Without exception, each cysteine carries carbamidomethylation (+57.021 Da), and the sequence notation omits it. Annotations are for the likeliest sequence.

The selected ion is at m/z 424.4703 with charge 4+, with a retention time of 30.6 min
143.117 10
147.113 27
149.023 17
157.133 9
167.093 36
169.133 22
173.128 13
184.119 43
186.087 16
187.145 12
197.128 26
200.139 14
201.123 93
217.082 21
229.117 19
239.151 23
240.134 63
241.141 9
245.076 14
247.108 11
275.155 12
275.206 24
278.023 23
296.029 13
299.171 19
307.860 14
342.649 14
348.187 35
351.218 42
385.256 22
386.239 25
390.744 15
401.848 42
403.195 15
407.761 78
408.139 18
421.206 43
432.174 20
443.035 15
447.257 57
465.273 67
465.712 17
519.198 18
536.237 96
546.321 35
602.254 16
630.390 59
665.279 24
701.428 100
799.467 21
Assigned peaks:
m/z 147.11: y1 +K
m/z 275.21: y2 +K
m/z 630.39: y5 +NIQ
m/z 701.43: y6 +A
m/z 351.22: y6²⁺
m/z 407.76: y7²⁺ +L
m/z 465.27: y8²⁺ +D
m/z 421.21: b3 +KEY
m/z 536.24: b4 +D
m/z 665.28: b5 +E
m/z 385.26: y3-H2O
m/z 386.24: y3-NH3
m/z 240.13: b2-H2O
m/z 403.20: b3-H2O
m/z 432.17: b7-H2O²⁺
m/z 186.09: internal AN
m/z 201.12: internal DL-CO
m/z 217.08: internal TD
m/z 229.12: internal DL
m/z 245.08: internal DE
m/z 299.17: internal LAN
m/z 408.14: internal EYD
Rank 1: KEYDETDLANIQKK, 99%
Monoisotopic mass: 1693.8523 Da; Error: -0.1 ppm; Backbone bonds with an ion: 9 of 13; Protein: F9L1.21 protein (At1g15270, Q9XI42); Location: 20-33; Organism: Arabidopsis thaliana

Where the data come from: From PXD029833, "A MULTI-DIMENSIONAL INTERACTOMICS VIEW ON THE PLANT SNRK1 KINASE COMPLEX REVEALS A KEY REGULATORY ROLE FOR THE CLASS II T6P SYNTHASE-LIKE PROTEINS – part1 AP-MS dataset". Species of origin: Arabidopsis thaliana. The protein sample was treated with trypsin for digestion.